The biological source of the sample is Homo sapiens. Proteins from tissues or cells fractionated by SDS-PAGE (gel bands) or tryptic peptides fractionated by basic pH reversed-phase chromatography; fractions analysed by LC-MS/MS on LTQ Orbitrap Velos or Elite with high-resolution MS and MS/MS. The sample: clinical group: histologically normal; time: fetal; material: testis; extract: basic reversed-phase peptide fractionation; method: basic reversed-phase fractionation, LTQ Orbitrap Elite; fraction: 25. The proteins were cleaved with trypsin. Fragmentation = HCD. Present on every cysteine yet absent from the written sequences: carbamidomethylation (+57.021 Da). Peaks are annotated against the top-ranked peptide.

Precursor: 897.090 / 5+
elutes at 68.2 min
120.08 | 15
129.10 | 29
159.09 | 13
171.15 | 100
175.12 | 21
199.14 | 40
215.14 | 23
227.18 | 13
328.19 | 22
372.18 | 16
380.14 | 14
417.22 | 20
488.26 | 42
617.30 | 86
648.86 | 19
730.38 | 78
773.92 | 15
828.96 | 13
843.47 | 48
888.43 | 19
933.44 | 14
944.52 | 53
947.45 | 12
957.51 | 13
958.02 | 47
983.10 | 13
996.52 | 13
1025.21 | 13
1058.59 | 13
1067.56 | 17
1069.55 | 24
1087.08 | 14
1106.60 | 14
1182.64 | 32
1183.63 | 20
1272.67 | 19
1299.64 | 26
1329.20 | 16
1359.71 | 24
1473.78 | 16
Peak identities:
y1	175.12
y3	417.22
y4	488.26
y5	617.30
y6	730.38
y7	843.47
y8	944.52
y12	1359.71
y19(2+)	1087.08
y23(2+)	1329.20
y27(3+)	1025.21
b2	199.14
b3	328.19
b10	1069.55
b11	1182.64
a2	171.15
IT internal	215.14
LL internal	227.18
ELE internal	372.18
Peptide call: VVELENEKGALLLSSIELEELKAEN(deam)EKLSSQITLLEAQNR
Est. probability: 40%
Other candidates: VVELENEKGALLLSSIELEELKAENEKLSSQITLLEAQNR via the M+1 peak, probability 25%; VVELENEKGALLLSSIELEELKAENEKLSSQ(deam)ITLLEAQNR, probability 20%